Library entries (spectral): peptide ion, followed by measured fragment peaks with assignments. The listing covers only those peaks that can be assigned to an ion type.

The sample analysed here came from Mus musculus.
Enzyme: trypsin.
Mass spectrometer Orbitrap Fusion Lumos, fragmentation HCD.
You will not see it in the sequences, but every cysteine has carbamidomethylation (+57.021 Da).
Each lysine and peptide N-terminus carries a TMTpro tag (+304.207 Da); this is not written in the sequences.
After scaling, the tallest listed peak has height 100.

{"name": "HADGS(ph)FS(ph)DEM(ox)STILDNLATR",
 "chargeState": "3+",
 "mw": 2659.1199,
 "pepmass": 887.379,
 "msms": [[110.0712,8,"immonium H"],[120.0807,26,"immonium F"],[175.1186,18,"y1"],[221.6398,4,"b1^2"],[230.0768,5,"DN internal"],[245.0763,4,"DE internal"],[259.1396,6,"y2-17"],[276.1663,8,"y2"],[305.2141,16,"whole tag"],[314.6721,8,"b3^2"],[343.1609,6,"LDN internal"],[343.1828,9,"b4^2"],[347.2034,13,"y3"],[377.6935,24,"b5-98^2"],[414.2781,11,"a1"],[442.2731,32,"b1"],[451.2276,6,"b6-98^2"],[460.2878,9,"y4"],[513.3100,22,"b2"],[557.3032,6,"y5-17"],[574.3302,67,"y5"],[592.2401,11,"b8-98^2"],[628.3368,37,"b3"],[656.7617,14,"b9-98^2"],[672.3312,4,"y6-17"],[685.3587,13,"b4"],[689.3572,57,"y6"],[730.2791,7,"b10-98^2"],[754.3799,15,"b5-98"],[802.4411,100,"y7"],[901.4480,11,"b6-98"],[915.5249,57,"y8"],[1016.5723,39,"y9"],[1085.5933,9,"y10-18"],[1103.6042,61,"y10"],[1186.6414,18,"y11-64"],[1250.6376,6,"y11"],[1315.6837,6,"y12-64"]]}
Confidence in the match: 99%